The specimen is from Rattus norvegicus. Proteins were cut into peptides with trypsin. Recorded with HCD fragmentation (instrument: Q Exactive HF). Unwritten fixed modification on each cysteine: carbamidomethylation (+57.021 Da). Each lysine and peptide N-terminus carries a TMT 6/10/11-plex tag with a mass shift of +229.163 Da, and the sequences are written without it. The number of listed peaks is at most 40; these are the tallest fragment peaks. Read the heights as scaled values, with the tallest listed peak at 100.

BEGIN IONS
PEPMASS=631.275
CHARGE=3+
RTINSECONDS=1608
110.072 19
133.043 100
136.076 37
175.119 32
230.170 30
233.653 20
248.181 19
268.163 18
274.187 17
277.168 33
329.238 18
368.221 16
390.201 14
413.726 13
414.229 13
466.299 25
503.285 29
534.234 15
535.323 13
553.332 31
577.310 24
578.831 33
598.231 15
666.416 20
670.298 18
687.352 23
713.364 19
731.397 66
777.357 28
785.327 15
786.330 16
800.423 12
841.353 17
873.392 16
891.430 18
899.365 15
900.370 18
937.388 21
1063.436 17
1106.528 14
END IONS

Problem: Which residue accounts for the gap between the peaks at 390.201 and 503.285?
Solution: The match is leucine or isoleucine (L/I): gap 113.084, residue mass 113.084.

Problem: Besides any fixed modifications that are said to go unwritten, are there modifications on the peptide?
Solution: Yes. To be listed: oxidation on M10 and oxidation on M12.

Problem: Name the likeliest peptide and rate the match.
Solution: CIEVCCGSVM(+15.99)EM(+15.99)R
Certainty: 0.99

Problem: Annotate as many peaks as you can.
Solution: y_1 at 175.119 | y_4 at 598.231 | y_7 at 841.353 | b_1 at 390.201 | b_2 at 503.285 | b_4 at 731.397 | b_5 at 891.430 | y_4-CH4SO at 534.234 | y_7-CH4SO at 777.357 | y_8-CH4SO at 937.388 | C(cam) immonium at 133.043 | tag ion at 230.170
Probable second peptide in the scan: VHSLCYNDCTFSR/3 at m/z 629.96, with b_2 at 466.299 | b_3 at 553.332 | b_4 at 666.416 | y_5 at 670.298 | y_6 at 785.327 | y_7 at 899.365